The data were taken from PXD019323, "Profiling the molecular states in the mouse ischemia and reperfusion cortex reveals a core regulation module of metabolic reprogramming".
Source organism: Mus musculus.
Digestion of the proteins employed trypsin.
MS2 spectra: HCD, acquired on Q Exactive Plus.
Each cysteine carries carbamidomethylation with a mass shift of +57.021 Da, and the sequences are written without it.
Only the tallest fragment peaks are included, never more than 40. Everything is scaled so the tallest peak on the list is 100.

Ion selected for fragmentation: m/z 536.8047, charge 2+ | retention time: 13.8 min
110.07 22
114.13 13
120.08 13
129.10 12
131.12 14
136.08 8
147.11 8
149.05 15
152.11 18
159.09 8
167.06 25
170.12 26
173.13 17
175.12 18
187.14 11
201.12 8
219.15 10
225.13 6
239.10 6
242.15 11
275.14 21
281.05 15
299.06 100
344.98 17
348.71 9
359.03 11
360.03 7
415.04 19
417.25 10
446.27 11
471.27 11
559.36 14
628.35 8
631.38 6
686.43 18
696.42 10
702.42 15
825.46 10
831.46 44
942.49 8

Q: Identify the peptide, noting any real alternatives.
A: LQEAK[hydroxyisobutyryl]LER [90%]

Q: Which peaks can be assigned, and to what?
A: 831.46 y6, 175.12 y1, 702.42 y5, 242.15 b2, 417.25 y3, 942.49 y7-NH3, 225.13 b2-NH3, 631.38 y4

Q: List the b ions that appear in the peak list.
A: b2.

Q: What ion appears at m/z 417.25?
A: The ion observed at m/z 417.25 is y3. It represents the last 3 residues (LER), charge 1+.